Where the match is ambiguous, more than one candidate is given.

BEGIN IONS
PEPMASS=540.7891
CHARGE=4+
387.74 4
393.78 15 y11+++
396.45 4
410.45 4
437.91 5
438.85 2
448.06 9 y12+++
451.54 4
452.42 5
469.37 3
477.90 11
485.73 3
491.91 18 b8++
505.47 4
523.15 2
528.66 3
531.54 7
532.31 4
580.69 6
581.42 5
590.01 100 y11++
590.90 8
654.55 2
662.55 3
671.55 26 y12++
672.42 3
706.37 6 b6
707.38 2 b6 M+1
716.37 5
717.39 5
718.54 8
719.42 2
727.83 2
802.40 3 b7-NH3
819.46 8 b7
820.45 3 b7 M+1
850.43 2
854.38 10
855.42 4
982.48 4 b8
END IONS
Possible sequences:
- KLGYDELYPGHIPTSTLQK, 0.90
Calculated mass: 2159.1263 Da
Stretches of unproven order: K1-E6, P9-K19

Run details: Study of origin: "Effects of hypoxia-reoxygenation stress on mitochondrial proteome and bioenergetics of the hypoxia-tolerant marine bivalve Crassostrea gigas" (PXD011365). The specimen is from Magallana gigas. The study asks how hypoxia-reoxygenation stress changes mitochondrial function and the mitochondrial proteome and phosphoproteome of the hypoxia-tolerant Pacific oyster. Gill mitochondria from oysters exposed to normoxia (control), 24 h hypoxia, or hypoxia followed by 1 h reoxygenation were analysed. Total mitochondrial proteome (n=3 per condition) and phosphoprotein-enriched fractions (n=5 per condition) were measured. Sample conditions: material: gill mitochondria; extract: phosphoprotein-enriched mitochondrial proteins. Enzyme: trypsin. The fragment scans are low resolution (about ±0.5 m/z).